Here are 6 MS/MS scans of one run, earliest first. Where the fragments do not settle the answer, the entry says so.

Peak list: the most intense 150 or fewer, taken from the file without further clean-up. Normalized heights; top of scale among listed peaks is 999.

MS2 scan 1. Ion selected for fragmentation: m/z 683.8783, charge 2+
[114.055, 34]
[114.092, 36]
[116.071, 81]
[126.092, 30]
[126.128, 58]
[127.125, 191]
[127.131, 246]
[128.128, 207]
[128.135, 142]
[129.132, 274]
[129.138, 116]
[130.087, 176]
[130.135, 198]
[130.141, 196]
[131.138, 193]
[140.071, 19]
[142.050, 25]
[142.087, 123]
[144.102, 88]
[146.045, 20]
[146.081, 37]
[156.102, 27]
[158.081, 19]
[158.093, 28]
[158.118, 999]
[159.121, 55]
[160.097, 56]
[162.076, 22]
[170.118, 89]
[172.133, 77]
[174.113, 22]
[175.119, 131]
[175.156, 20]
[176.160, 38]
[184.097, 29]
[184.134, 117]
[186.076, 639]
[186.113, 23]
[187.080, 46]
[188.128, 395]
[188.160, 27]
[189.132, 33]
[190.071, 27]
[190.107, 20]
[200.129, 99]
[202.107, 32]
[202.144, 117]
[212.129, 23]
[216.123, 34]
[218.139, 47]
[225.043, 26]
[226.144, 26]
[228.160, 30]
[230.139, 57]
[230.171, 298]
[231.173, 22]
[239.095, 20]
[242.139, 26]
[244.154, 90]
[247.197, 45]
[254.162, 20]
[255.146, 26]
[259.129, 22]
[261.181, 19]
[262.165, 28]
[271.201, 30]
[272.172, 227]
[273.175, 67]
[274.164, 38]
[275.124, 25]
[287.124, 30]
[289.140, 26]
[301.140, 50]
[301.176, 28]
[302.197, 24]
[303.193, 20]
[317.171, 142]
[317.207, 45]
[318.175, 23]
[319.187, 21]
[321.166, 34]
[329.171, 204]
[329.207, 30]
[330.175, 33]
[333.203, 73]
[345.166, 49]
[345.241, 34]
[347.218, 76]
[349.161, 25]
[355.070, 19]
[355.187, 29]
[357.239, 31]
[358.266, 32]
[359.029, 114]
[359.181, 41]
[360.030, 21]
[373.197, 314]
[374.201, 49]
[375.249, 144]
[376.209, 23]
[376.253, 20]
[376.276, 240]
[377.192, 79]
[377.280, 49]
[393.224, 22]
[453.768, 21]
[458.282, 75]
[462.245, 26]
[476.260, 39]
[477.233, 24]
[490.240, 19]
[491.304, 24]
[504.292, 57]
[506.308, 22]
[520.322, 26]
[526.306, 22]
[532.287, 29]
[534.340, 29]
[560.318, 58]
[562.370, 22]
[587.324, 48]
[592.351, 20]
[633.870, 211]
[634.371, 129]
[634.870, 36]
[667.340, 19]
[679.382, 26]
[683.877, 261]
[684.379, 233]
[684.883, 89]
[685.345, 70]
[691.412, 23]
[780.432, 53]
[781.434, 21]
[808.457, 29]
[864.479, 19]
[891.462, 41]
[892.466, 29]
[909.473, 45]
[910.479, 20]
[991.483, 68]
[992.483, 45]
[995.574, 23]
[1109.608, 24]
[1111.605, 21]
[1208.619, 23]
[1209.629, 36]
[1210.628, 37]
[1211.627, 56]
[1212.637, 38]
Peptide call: (tmt)-K(succ)ETSTDK(tmt) (tentative)
Explained peaks: 230.17 [cleaved tag], 129.13 [reporter], 683.88 [precursor 2+], 127.13 [reporter], 376.28 [y1], 684.38 [precursor 2+ M+1], 128.13 [reporter], 130.14 [reporter], 130.14 [reporter], 131.14 [reporter], 127.13 [reporter], 128.14 [reporter], 129.14 [reporter], 684.88 [precursor 2+ M+2], 458.28 [b1], 991.48 [b6], 126.13 [reporter], 780.43 [y5], 377.28 [y1 M+1], 587.32 [b2], 992.48 [b6 M+1], 909.47 [y6], 891.46 [y6-H2O], 358.27 [y1-H2O], 892.47 [y6-H2O M+1], 679.38 [y4], 491.30 [y2], 231.17 [cleaved tag M+1], 781.43 [y5 M+1], 910.48 [y6 M+1], 592.35 [y3]

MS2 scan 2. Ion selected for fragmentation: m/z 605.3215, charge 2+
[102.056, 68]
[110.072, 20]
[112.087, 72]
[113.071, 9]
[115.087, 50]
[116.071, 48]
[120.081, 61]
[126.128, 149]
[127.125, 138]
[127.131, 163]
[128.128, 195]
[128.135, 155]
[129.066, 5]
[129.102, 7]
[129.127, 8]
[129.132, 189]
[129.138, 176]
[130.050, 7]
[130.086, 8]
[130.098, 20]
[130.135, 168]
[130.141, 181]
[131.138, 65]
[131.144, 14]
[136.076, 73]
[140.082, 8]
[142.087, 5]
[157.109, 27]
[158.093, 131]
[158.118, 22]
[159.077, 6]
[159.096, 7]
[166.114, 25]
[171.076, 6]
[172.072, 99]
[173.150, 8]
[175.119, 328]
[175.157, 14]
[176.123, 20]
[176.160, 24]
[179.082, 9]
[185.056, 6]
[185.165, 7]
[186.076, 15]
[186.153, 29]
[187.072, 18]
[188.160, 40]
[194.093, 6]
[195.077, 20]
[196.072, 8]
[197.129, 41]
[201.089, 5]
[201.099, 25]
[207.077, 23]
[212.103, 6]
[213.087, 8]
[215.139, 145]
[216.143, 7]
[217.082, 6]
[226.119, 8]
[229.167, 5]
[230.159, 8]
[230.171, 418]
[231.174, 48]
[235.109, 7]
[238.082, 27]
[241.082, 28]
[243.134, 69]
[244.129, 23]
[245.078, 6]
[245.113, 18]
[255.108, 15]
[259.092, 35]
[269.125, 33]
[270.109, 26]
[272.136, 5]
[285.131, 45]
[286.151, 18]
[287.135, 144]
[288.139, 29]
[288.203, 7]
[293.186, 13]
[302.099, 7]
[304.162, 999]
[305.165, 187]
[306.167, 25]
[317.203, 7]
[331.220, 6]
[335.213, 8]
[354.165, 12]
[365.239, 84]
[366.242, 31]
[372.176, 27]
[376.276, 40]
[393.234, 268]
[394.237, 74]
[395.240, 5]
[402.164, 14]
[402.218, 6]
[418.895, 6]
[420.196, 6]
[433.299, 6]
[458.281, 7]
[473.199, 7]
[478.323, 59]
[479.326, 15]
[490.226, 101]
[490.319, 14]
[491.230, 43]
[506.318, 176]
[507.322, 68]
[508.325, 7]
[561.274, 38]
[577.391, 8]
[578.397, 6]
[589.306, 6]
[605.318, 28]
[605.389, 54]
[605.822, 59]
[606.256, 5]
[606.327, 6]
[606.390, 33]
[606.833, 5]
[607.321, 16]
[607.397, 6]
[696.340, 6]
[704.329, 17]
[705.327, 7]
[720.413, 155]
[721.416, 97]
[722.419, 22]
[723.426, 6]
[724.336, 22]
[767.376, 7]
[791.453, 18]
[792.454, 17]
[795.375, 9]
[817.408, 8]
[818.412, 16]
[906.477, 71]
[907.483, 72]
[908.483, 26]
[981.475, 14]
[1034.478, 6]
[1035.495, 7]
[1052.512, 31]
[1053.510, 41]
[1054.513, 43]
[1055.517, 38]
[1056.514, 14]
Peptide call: unassigned

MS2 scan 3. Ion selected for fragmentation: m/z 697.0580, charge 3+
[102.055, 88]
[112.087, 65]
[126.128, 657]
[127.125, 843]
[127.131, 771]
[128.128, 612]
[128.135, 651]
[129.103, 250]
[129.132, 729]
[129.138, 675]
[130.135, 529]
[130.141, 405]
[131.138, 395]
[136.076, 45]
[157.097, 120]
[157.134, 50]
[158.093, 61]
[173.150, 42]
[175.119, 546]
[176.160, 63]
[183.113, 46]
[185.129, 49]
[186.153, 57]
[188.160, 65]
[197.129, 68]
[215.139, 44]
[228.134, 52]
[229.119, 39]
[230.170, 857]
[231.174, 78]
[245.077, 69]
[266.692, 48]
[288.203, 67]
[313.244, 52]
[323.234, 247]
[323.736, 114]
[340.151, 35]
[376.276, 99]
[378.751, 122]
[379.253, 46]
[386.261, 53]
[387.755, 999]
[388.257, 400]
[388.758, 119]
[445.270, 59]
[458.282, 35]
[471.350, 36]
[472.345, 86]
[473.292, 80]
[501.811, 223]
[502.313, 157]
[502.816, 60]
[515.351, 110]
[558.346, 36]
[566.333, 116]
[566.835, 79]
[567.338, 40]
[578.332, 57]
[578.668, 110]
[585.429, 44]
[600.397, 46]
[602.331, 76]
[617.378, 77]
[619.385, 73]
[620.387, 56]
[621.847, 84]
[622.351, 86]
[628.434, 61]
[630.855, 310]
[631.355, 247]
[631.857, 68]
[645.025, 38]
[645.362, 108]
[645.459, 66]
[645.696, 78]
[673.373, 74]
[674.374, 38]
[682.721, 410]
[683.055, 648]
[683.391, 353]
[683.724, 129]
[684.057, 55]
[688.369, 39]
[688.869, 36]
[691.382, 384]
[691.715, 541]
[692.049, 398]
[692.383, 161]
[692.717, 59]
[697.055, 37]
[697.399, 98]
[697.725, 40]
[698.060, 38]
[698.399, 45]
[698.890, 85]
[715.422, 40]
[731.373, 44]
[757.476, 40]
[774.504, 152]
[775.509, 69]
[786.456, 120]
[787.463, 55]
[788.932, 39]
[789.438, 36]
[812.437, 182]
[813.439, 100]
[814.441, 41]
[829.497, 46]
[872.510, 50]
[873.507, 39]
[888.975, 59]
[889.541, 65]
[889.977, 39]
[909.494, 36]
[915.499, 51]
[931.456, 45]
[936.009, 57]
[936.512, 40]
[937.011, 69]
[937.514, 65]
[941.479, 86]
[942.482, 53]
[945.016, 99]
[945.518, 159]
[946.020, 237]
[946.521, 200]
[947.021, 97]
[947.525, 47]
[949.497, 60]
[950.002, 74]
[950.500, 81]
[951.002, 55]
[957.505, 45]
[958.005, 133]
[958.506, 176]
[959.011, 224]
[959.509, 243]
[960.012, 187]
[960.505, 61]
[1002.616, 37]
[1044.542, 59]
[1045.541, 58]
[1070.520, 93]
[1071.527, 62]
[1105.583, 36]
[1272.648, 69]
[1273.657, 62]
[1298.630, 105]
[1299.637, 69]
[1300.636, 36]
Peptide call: (tmt)-ALEEANTELN(deam)EK(tmt)IR (speculative) or (tmt)-ALEEANTELEN(deam)K(tmt)IR (speculative)
Explained peaks, assuming the first: 387.76 [y4 2+], 230.17 [cleaved tag], 127.13 [reporter], 127.13 [reporter], 129.13 [reporter], 129.14 [reporter], 126.13 [reporter], 128.14 [reporter], 128.13 [reporter], 175.12 [y1], 691.72 [precursor-NH3 3+ M+1], 130.14 [reporter], 130.14 [reporter], 388.26 [y4 2+ M+1], 692.05 [precursor-NH3 3+ M+2], 131.14 [reporter], 691.38 [precursor-NH3 3+], 323.23 [y3 2+], 501.81 [y6 2+], 958.51 [b7], 692.38 [precursor-NH3 3+ M+3], 502.31 [y6 2+ M+1], 774.50 [y4], 378.75 [y4-H2O 2+], 388.76 [y4 2+ M+2], 566.33 [y7 2+], 323.74 [y3 2+ M+1], 1298.63 [b10-NH3], 1070.52 [b8-NH3], 102.06 [imm(E)], 941.48 [b7-NH3], 566.84 [y7 2+ M+1], 231.17 [cleaved tag M+1], 602.33 [internal-N(deam)EK(tmt)], 1299.64 [b10-NH3 M+1], 775.51 [y4 M+1], 288.20 [y2], 645.46 [y3], 112.09 [imm(R-NH3)], 1071.53 [b8-NH3 M+1], 158.09 [y1-NH3], 628.43 [y3-NH3], 502.82 [y6 2+ M+2], 445.27 [y5 2+], 942.48 [b7-NH3 M+1], 872.51 [y5-NH3], 379.25 [y4-H2O 2+ M+1], 600.40 [internal-EK(tmt)I], 757.48 [y4-NH3], 567.34 [y7 2+ M+2], 715.42 [internal-LN(deam)EK(tmt)], 873.51 [y5-NH3 M+1], 1002.62 [y6], 697.06 [precursor 3+], 1300.64 [b10-NH3 M+2]

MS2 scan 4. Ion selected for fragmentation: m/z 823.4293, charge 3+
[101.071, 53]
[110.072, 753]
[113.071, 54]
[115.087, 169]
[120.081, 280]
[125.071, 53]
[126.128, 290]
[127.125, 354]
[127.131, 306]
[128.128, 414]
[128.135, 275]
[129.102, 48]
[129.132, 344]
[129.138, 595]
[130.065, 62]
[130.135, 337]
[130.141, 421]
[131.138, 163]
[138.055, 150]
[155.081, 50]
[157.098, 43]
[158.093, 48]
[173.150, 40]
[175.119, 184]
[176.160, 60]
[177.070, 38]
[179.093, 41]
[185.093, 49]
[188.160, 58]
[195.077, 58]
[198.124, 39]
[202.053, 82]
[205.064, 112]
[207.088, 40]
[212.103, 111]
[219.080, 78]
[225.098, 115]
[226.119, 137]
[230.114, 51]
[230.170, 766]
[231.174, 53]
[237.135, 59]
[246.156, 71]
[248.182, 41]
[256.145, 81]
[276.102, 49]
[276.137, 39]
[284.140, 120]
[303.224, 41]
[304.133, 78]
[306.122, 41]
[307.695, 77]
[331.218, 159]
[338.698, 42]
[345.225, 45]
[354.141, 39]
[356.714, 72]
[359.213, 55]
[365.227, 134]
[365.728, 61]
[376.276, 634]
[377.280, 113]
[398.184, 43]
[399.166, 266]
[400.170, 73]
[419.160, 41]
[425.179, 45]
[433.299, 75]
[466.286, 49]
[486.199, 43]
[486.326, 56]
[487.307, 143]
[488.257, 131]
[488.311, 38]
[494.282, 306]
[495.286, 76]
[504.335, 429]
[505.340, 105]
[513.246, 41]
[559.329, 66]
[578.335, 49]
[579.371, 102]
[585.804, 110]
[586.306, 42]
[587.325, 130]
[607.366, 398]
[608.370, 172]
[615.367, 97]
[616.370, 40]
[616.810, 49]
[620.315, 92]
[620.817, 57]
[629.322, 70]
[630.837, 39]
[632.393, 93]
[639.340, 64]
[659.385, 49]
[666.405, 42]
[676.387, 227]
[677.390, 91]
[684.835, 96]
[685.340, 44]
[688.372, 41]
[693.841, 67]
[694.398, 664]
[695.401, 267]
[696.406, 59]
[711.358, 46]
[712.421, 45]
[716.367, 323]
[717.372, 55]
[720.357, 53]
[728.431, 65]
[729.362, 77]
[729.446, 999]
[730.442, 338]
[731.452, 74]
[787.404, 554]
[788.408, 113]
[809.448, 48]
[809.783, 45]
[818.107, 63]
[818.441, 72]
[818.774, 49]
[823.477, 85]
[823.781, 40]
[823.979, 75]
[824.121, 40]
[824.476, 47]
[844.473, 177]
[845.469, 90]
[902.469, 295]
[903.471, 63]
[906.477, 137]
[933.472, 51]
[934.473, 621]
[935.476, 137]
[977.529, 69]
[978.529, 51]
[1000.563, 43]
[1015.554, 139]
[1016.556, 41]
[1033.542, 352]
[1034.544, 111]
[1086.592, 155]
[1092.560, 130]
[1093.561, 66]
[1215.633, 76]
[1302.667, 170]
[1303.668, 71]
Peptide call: (tmt)-TYISPWDRAM(ox)GVDPQQK(tmt) selected as M+2 (good)
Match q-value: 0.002
Explained peaks: 729.45 [y4], 230.17 [cleaved tag], 694.40 [b4], 376.28 [y1], 129.14 [reporter], 504.34 [y2], 130.14 [reporter], 128.13 [reporter], 607.37 [b3], 127.13 [reporter], 129.13 [reporter], 130.14 [reporter], 127.13 [reporter], 494.28 [b2], 126.13 [reporter], 128.14 [reporter], 695.40 [b4 M+1], 399.17 [internal-PWD], 676.39 [b4-H2O], 844.47 [y5], 608.37 [b3 M+1], 1302.67 [b9-NH3], 131.14 [reporter], 331.22 [b1], 487.31 [y2-NH3], 365.23 [y4 2+], 1092.56 [b7], 377.28 [y1 M+1], 505.34 [y2 M+1], 579.37 [a3], 615.37 [y3-NH3], 632.39 [y3], 677.39 [b4-H2O M+1], 845.47 [y5 M+1], 304.13 [internal-M(ox)GV], 495.29 [b2 M+1], 400.17 [internal-PWD M+1], 356.71 [y4-NH3 2+], 1303.67 [b9-NH3 M+1], 977.53 [b6], 1093.56 [b7 M+1], 365.73 [y4 2+ M+1], 696.41 [b4 M+2], 486.33 [y2-H2O], 231.17 [cleaved tag M+1], 101.07 [imm(Q)], 978.53 [b6 M+1], 466.29 [a2], 276.10 [internal-AM(ox)G], 712.42 [y4-NH3], 486.20 [internal-SPWD], 1000.56 [y7], 666.41 [a4], 303.22 [a1], 419.16 [internal-M(ox)GVD], 616.37 [y3-NH3 M+1], 488.31 [y2-NH3 M+1]

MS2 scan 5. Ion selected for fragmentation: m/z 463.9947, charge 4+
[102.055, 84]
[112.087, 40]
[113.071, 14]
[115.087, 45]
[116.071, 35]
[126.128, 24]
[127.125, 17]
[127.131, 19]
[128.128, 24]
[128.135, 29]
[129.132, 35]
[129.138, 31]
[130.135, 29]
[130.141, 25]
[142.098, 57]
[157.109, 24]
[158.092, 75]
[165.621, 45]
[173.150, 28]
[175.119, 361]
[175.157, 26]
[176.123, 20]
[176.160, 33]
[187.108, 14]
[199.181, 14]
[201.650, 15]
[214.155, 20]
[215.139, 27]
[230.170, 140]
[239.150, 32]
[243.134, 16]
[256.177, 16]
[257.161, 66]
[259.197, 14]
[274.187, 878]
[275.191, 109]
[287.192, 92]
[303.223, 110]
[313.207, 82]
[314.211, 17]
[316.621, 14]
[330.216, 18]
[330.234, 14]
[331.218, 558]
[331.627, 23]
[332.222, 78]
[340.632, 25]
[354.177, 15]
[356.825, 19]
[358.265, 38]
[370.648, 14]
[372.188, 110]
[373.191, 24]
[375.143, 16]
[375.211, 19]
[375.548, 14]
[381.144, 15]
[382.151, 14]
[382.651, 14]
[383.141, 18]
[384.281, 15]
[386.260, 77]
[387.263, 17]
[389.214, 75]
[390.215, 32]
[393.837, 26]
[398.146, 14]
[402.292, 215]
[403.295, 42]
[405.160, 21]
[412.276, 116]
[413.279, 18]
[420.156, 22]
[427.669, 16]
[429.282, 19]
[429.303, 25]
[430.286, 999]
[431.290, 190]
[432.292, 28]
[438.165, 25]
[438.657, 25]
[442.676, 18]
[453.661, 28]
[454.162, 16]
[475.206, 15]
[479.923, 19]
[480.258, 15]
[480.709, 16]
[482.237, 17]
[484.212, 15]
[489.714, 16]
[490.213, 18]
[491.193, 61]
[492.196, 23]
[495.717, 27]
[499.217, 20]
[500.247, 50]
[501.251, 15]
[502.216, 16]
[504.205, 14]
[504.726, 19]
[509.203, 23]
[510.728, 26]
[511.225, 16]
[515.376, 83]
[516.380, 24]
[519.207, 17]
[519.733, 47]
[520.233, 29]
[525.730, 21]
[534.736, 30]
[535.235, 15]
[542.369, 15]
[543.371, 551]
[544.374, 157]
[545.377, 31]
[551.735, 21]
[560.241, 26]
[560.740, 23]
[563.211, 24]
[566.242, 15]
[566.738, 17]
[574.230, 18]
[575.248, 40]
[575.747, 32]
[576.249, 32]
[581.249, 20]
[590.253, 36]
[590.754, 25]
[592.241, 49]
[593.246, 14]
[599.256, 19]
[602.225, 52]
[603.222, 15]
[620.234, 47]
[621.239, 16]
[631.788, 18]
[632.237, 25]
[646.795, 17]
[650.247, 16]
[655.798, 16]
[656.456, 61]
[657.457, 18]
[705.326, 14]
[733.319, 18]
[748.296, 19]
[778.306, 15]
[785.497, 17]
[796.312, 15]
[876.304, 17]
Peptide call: (tmt)-TVLLEALGSPSEDVR + a calcium ion in place of two protons (+37.947 Da) (site open) (good)
Explained peaks: 430.29 [b2], 274.19 [y2], 331.22 [b1], 543.37 [b3], 175.12 [y1], 402.29 [a2], 431.29 [b2 M+1], 544.37 [b3 M+1], 230.17 [cleaved tag], 412.28 [b2-H2O], 303.22 [a1], 372.19 [y3-NH3], 275.19 [y2 M+1], 102.06 [imm(E)], 515.38 [a3], 332.22 [b1 M+1], 389.21 [y3], 158.09 [y1-NH3], 257.16 [y2-NH3], 656.46 [b4], 403.30 [a2 M+1], 112.09 [imm(R-NH3)], 590.25 [y11-H2O 2+], 129.13 [reporter], 390.22 [y3 M+1], 129.14 [reporter], 545.38 [b3 M+2], 534.74 [y10 2+], 130.14 [reporter], 128.14 [reporter], 432.29 [b2 M+2], 215.14 [internal-LE-CO], 590.75 [y11-H2O 2+ M+1], 130.14 [reporter], 126.13 [reporter], 157.11 [y1-H2O], 516.38 [a3 M+1], 128.13 [reporter], 373.19 [y3-NH3 M+1], 525.73 [y10-H2O 2+], 405.16 [y7-H2O 2+], 176.12 [y1 M+1], 499.22 [y9 2+], 127.13 [reporter], 599.26 [y11 2+], 413.28 [b2-H2O M+1], 442.68 [y8 2+], 657.46 [b4 M+1], 490.21 [y9-H2O 2+], 127.13 [reporter], 646.80 [y12-H2O 2+], 785.50 [b5], 655.80 [y12 2+], 256.18 [y2-H2O], 243.13 [internal-LE], 535.24 [y10 2+ M+1], 370.65 [y6 2+]

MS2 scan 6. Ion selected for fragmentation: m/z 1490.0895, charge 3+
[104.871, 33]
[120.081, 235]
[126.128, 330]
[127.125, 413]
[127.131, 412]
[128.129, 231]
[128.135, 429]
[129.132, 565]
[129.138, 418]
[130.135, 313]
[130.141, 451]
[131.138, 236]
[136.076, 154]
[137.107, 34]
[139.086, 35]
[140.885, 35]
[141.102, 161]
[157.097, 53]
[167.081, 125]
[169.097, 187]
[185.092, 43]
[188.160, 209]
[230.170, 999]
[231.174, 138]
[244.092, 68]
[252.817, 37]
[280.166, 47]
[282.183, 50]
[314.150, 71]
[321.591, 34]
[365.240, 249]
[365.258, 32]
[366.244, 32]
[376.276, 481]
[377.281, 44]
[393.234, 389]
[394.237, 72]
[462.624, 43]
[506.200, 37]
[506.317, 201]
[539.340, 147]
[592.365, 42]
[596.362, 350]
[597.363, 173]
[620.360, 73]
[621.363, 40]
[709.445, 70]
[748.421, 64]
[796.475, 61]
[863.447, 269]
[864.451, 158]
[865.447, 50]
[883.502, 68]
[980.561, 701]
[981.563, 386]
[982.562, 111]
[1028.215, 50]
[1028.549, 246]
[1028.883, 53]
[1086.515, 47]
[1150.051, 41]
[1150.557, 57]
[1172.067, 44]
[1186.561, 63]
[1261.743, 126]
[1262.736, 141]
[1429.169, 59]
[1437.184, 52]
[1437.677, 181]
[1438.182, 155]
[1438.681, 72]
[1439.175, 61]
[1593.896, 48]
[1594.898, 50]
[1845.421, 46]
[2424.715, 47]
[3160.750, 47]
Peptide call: (tmt)-YLNQDYETLRNEC(cam)LEAGALFQDPSFPALPSSLGYK(tmt) selected as M+3 (fair) or (tmt)-YLNQDYETLRN(deam)EC(cam)LEAGALFQDPSFPALPSSLGYK(tmt) selected as M+2 (speculative)
Explained peaks, assuming the first: 230.17 [cleaved tag], 980.56 [y7], 129.13 [reporter], 376.28 [y1], 130.14 [reporter], 128.14 [reporter], 129.14 [reporter], 127.13 [reporter], 127.13 [reporter], 393.23 [b1], 981.56 [y7 M+1], 596.36 [y3], 126.13 [reporter], 130.14 [reporter], 863.45 [b5], 365.24 [a1], 131.14 [reporter], 120.08 [imm(F)], 128.13 [reporter], 506.32 [b2], 169.10 [internal-PA], 1437.68 [b22 2+ M+1], 597.36 [y3 M+1], 141.10 [internal-PA-CO], 864.45 [b5 M+1], 1438.18 [b22 2+ M+2], 136.08 [imm(Y)], 539.34 [y2], 1262.74 [y10 M+1], 231.17 [cleaved tag M+1], 1261.74 [y10], 167.08 [internal-PS-H2O], 982.56 [y7 M+2], 620.36 [b3], 394.24 [b1 M+1], 1438.68 [b22 2+ M+3], 709.45 [y4], 244.09 [internal-QD], 883.50 [y6], 748.42 [b4], 796.48 [y5], 1150.56 [b17 2+ M+1], 157.10 [internal-PS-CO], 1437.18 [b22 2+], 282.18 [internal-PAL], 865.45 [b5 M+2], 377.28 [y1 M+1], 185.09 [internal-PS], 592.37 [a3], 1150.05 [b17 2+], 621.36 [b3 M+1], 366.24 [a1 M+1]

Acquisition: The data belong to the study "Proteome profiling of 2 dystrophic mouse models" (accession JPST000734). The biological source of the sample is Mus musculus. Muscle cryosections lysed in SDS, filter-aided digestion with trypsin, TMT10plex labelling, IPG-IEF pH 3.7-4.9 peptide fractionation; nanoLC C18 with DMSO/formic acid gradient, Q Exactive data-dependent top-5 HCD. Sample details: strain: C57BL/6 background; material: tibialis anterior muscle; health: mixed: healthy and Duchenne muscular dystrophy models; multiplexed genotypes: wild type, mdx, mdx52 (3 mice each); fraction: IEF fraction 25. The digest was prepared with trypsin. Instrument: Q Exactive; fragmentation: HCD.